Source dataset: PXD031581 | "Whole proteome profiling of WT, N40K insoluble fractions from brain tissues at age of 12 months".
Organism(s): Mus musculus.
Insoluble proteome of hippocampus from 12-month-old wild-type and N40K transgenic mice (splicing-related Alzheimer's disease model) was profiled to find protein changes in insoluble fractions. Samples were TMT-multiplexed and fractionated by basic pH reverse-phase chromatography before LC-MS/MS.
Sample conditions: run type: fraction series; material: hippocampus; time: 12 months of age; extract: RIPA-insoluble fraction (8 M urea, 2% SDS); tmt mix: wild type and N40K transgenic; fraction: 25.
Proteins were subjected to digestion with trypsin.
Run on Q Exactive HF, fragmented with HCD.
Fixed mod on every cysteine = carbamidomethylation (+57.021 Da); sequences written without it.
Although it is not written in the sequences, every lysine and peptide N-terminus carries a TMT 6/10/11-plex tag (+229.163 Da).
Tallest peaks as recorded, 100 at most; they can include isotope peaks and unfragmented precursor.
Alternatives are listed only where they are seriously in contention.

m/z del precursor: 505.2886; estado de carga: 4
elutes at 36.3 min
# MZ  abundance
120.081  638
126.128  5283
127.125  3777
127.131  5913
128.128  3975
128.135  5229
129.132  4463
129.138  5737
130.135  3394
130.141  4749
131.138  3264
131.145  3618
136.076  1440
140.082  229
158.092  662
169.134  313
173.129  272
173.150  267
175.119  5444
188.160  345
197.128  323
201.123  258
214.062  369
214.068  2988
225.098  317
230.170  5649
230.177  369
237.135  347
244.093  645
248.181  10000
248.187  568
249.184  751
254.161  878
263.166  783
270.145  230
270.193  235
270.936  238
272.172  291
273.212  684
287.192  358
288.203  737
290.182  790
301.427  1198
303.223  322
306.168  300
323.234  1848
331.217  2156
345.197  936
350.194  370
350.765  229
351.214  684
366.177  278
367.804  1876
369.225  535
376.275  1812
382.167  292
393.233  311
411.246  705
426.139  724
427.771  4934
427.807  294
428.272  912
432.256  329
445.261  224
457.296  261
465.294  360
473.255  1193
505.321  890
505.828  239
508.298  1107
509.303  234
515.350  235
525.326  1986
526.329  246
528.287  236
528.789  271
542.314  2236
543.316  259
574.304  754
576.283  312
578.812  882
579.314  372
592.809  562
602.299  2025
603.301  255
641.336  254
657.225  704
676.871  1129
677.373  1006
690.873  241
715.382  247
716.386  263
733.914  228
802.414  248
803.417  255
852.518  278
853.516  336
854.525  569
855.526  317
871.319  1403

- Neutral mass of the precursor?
  Neutral mass: 2017.125 Da; formula: (m/z − 1.00728) × 4.

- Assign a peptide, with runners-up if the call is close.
  DQELSPREPVLPPRR
Match confidence: 0.99
Alternative assignments: none found

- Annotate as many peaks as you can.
  tag reporter (126.13), tag reporter (127.13), tag reporter (127.13), tag reporter (128.13), tag reporter (128.14), tag reporter (129.13), tag reporter (129.14), tag reporter (130.14), tag reporter (130.14), tag reporter (131.14), tag reporter (131.15), y1-NH3 (158.09), y1 (175.12), cleaved tag (230.17), y4^2+ (263.17), y2 (331.22), b1 (345.20), int. PPR (351.21), y3-NH3 (411.25), a2 (445.26), b2 (473.26), y4-NH3 (508.30), y4-NH3 iso1 (509.30), y4 (525.33), y4 iso1 (526.33), b7^2+ (528.29), b7^2+ iso1 (528.79), a3 (574.30), b8^2+ (592.81), b3 (602.30), b3 iso1 (603.30), b9^2+ (641.34), b10^2+ (690.87), b4 (715.38), b5 (802.41), b5 iso1 (803.42)

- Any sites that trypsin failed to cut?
  2, on the C-terminal side of R7 and R14.

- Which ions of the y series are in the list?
  y1, y2 and y4.

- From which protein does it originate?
  NADH dehydrogenase [ubiquinone] 1 beta subcomplex subunit 6 (Ndufb6, Q3UIU2), residues 25 to 39.

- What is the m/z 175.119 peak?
  m/z 175.119 is y1: the last residue (R), charge 1+.